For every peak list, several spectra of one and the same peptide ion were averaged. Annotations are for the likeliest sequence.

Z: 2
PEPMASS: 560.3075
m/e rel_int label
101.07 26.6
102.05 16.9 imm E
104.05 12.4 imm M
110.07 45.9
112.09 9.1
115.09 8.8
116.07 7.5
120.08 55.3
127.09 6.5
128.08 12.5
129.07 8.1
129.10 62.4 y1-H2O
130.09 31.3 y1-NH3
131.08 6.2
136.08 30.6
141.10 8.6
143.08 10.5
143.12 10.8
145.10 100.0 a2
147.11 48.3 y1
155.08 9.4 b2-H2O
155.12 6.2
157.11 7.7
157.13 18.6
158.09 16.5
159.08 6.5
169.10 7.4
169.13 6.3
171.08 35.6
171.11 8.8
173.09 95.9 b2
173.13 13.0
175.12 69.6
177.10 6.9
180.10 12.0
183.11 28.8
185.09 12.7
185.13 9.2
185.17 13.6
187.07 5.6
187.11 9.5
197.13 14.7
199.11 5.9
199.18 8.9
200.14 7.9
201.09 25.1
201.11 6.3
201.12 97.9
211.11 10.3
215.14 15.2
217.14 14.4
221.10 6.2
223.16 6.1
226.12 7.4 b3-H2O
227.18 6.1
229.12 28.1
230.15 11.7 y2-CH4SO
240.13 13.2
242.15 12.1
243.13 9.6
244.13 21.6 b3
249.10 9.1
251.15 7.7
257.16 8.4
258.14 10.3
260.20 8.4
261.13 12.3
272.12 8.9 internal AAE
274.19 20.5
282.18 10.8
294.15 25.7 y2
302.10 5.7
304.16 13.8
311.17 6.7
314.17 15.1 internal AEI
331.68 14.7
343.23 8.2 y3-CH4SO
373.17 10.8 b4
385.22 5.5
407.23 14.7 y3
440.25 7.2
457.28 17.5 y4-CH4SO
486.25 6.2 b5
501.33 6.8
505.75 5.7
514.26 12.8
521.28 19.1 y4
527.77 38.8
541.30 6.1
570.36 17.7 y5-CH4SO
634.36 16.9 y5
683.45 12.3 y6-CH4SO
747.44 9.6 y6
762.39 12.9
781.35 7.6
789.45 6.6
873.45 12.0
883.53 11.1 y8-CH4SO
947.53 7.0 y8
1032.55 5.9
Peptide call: TAAEIINLM(+15.99)K
Est. probability: 99%
Also possible: none in contention
Modified residues: oxidation on M9 | Explained intensity: 36% | Protein: Flagellar motor switch protein FliG (fliG, P0ABZ1) | Organism: Escherichia coli

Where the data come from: Species of origin: Escherichia coli. Precursor fragmentation: HCD.